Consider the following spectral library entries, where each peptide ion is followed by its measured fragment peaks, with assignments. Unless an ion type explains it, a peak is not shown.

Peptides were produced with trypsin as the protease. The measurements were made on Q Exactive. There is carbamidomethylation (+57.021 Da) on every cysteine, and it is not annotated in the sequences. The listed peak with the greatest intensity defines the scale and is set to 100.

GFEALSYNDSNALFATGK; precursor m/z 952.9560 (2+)
102.0556	8	Imm-E
120.0813	82	Imm-F
129.1025	19	y1-18
136.0755	14	Imm-Y
147.1126	18	y1
173.0922	3	int. AT
177.1021	100	a2
183.0765	4	int. EA-18
185.1276	7	int. AL
201.0863	18	int. EA
204.1348	31	y2
205.0975	91	b2
261.1586	3	int. LF
273.1194	7	int. SNA
277.1172	6	int. FE
299.1713	4	int. NAL
305.1815	29	y3
332.1988	3	int. ALF
334.1400	54	b3
358.2082	8	y4-18
376.2187	26	y4
377.1796	6	a4
388.1466	4	int. DSNA
405.1771	19	b4
480.1723	3	int. SYND
523.2889	45	y5
636.3696	15	y6
707.4028	4	y7
908.4778	6	y9
1023.5001	5	y10
1137.5388	6	y11
How sure: high, 99%

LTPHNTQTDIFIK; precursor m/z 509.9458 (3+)
101.0717	11	Imm-Q
110.0718	82	Imm-H
120.0814	87	Imm-F
129.1027	62	y1-18
130.0867	48	y1-17
147.1133	74	y1
187.1445	88	a2
201.1241	6	int. DI-28
207.1248	20	int. PH-28
215.1396	30	b2
217.0827	7	int. TD
229.1190	9	int. DI
233.1650	15	int. IF-28
235.1199	100	int. PH
242.1878	4	y2-18
252.1095	20	int. HN
260.1976	31	y2
261.1602	14	int. IF
330.1671	14	int. TDI
349.1617	10	int. PHN
407.2643	24	y3
450.2081	7	int. TPHN
477.2332	5	int. TDIF
520.3530	22	y4
578.2695	6	int. PHNTQ
736.4251	12	y6
1062.5435	5	y9-17
1079.5648	23	y9
1216.6282	28	y10
How sure: high, 99%

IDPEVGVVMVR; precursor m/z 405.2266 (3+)
102.0555	8	Imm-E
104.0538	12	Imm-M
112.0877	6	Imm-R-17
129.1030	19	int. VG-28
157.0978	6	int. VG
158.0915	14	y1-17
175.1196	76	y1
185.0924	7	int. DP-28
199.1084	51	int. PE-28
201.1244	14	a2
203.1219	47	int. VM-28
211.1074	3	b2-18
213.0875	8	int. DP
227.1033	94	int. PE
229.1194	13	b2
231.1168	26	int. VM
256.1659	11	int. VGV
274.1880	33	y2
286.1408	2	int. EVG
298.1760	2	a3
324.1186	2	int. DPE-18
326.1719	21	b3
342.1302	19	int. DPE
383.1929	20	int. PEVG
385.2094	8	int. EVGV
387.2054	2	int. GVVM
388.2020	14	y3-17
455.2156	10	b4
482.2645	6	int. PEVGV
487.2749	4	y4-17
504.2975	100	y4
603.3665	5	y5
611.3062	12	b6
660.3876	32	y6
710.3759	2	b7
759.4598	15	y7
888.4955	8	y8
How sure: high, 99%

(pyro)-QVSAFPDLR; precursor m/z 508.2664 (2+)
112.0874	2	Imm-R-17
120.0815	48	Imm-F
158.0926	2	y1-17
159.0775	3	int. SA
175.1202	22	y1
183.1137	16	a2
201.1238	7	int. DL-28
211.1085	8	b2
213.0880	7	int. PD
229.1190	2	int. DL
250.6453	3	y4^2
280.1303	18	b3-18
288.2041	100	y2
298.1402	23	b3
351.1676	11	b4-18
500.2838	34	y4
647.3500	15	y5
718.3888	3	y6
How sure: high, 99%

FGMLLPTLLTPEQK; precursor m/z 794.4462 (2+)
104.0536	64	Imm-M
120.0815	41	Imm-F
129.1027	25	y1-18
130.0866	5	y1-17
147.1137	11	y1
171.1132	8	int. PT-28
177.1027	4	a2
181.0979	11	int. PT-18
189.0698	10	int. GM
199.1087	16	int. PT
199.1810	8	int. LL-28
205.0978	28	b2
215.1393	5	int. TL
227.1036	9	int. PE
227.1755	6	int. LL
257.1612	10	y2-18
258.1455	19	y2-17
275.1717	18	y2
294.1818	14	int. LPT-18
302.1544	23	int. GML
312.1933	20	int. LPT
336.1376	59	b3
355.1613	16	int. PEQ
386.2040	5	y3-18
415.2404	4	int. GMLL
421.2285	20	a4
425.2775	11	int. LLPT
449.2235	12	b4
456.2096	4	int. TPEQ
483.2549	3	y4-18
484.2448	5	y4-17
501.2682	100	y4
526.3234	7	int. PTLLT
602.3162	28	y5
715.3964	8	y6
828.4855	5	y7
1008.5726	5	y9-18
1026.5847	60	y9
1139.6653	3	y10
How sure: high, 99%